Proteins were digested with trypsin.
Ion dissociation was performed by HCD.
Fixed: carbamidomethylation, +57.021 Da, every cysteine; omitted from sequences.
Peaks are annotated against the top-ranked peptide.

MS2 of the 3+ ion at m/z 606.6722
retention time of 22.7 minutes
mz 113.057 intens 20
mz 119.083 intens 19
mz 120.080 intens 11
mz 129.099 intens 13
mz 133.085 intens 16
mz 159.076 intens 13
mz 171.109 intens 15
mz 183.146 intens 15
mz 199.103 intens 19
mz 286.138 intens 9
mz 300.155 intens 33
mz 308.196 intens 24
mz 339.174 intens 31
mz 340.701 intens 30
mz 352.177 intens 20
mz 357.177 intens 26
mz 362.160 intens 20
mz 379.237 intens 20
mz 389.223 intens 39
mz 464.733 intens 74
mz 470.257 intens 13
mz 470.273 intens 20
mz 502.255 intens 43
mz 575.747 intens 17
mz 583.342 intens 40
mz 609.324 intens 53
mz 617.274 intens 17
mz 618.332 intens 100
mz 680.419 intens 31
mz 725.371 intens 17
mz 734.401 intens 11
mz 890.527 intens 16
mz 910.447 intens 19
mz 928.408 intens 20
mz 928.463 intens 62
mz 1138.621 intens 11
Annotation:
| m/z | ion |
|---|---|
| 502.255 | y4 |
| 617.274 | y5 |
| 928.463 | y8 |
| 464.733 | y8++ |
| 1138.621 | y10 |
| 618.332 | y11++ |
| 300.155 | b3 |
| 357.177 | b4 |
| 470.257 | b5 |
| 583.342 | b6 |
| 890.527 | b9 |
| 910.447 | y8-H2O |
| 609.324 | y11-H2O++ |
| 159.076 | a2 |
| 286.138 | internal DIG |
| 308.196 | internal LPP |
Best match: ADIGLLPPLPTLDPEEK
Certainty: confident, 99%
Not ruled out: n/a
Modifications: none
Error: +6.9 ppm
Cleavages seen: 8 of 16
Order not shown by the fragments: A1-I3, P8-L9, P10-L12, P14-K17